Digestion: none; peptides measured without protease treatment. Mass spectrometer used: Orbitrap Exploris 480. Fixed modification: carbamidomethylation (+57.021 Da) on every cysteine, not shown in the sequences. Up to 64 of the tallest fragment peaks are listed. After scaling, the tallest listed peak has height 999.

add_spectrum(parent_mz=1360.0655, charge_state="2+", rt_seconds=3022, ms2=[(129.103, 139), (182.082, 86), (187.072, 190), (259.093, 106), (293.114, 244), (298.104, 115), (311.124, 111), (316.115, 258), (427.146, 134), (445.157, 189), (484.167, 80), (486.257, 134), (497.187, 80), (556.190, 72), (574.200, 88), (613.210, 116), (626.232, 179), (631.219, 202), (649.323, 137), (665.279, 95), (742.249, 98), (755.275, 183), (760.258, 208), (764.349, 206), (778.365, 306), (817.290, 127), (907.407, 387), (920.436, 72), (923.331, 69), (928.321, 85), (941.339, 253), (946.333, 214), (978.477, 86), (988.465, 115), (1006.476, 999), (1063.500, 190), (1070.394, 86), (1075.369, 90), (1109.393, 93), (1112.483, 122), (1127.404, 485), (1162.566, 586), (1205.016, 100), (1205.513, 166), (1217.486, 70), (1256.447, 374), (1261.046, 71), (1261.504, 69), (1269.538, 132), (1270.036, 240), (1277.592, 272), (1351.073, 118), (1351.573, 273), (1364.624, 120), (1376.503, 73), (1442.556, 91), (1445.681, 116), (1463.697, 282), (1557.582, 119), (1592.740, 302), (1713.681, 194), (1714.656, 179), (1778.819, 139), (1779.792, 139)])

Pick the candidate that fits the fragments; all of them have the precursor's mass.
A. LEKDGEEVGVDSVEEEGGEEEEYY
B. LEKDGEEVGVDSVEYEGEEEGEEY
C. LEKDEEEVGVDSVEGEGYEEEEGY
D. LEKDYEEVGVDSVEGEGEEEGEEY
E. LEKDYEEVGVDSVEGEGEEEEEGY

Answer: D
Count of matched b and y ions: 3 for A, 11 for B, 6 for C, 26 for D and 24 for E.

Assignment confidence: 90%
Identified fragments:
- y1, 182.082
- internal-EG, 187.072
- internal-EE, 259.093
- y2-H2O, 293.114
- internal-EGE-H2O, 298.104
- y2, 311.124
- internal-EGE, 316.115
- internal-EGEE, 445.157
- b4, 486.257
- y4, 497.187
- y5, 626.232
- b5, 649.323
- y6, 755.275
- b6, 778.365
- b7, 907.407
- y8-H2O, 923.331
- y8, 941.339
- a8, 978.477
- b8-H2O, 988.465
- b8, 1006.476
- b9, 1063.500
- y9, 1070.394
- y10-H2O, 1109.393
- y10, 1127.404
- b10, 1162.566
- b22²⁺, 1205.016
- b22²⁺+i, 1205.513
- y11, 1256.447
- b23²⁺, 1269.538
- b23²⁺+i, 1270.036
- b11, 1277.592
- p-H2O²⁺, 1351.073
- p-H2O²⁺+i, 1351.573
- b12, 1364.624
- y13, 1442.556
- b13-H2O, 1445.681
- b13, 1463.697
- y14, 1557.582
- b14, 1592.740
- y16, 1713.681
- b16, 1778.819